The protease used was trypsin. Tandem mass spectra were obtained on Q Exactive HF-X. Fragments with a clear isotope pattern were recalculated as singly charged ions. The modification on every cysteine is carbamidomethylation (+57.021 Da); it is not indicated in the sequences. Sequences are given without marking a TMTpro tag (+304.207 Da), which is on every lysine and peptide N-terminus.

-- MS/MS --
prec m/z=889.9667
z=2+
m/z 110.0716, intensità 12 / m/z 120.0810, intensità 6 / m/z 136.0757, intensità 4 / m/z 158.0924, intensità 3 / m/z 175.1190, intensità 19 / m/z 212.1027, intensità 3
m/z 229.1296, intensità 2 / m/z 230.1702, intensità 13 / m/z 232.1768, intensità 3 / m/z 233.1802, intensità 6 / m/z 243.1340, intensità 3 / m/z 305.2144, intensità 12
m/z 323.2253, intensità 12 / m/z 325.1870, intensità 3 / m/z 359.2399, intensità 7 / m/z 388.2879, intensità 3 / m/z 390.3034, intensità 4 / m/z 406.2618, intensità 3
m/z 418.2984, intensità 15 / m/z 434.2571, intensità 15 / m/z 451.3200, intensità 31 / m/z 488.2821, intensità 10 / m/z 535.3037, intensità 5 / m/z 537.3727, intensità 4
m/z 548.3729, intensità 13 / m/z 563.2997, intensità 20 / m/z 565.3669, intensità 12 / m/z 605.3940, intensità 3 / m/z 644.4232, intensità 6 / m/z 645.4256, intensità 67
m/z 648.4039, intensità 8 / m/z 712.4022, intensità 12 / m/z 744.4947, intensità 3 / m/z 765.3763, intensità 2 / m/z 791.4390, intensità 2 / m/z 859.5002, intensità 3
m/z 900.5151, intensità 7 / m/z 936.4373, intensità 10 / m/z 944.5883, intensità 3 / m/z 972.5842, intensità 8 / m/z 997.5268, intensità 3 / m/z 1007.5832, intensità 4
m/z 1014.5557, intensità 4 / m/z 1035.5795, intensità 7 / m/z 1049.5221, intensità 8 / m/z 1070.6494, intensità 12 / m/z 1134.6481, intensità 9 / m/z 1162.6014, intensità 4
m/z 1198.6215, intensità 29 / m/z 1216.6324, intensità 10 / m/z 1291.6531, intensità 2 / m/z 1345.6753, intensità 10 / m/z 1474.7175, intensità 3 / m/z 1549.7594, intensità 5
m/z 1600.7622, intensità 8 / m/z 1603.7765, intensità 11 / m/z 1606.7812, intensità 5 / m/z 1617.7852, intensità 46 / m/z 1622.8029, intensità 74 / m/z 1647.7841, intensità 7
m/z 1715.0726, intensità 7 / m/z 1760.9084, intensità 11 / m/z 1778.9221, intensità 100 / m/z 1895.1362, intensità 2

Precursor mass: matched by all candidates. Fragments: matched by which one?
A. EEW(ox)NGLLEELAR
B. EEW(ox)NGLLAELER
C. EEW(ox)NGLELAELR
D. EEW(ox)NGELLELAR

A; EEW(ox)NGLLEELAR.

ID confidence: 90%
Peak identities:
| m/z | ion |
|---|---|
| 158.0924 | y1-NH3 |
| 175.1190 | y1 |
| 229.1296 | y2-NH3 |
| 305.2144 | cleaved tag |
| 359.2399 | y3 |
| 406.2618 | a1 |
| 434.2571 | b1 |
| 488.2821 | y4 |
| 535.3037 | a2 |
| 563.2997 | b2 |
| 712.4022 | y6-H2O |
| 765.3763 | b3 |
| 900.5151 | y8 |
| 936.4373 | b5 |
| 997.5268 | y9-NH3 |
| 1014.5557 | y9 |
| 1049.5221 | b6 |
| 1162.6014 | b7 |
| 1198.6215 | y10-H2O |
| 1216.6324 | y10 |
| 1291.6531 | b8 |
| 1345.6753 | y11 |
| 1778.9221 | parent |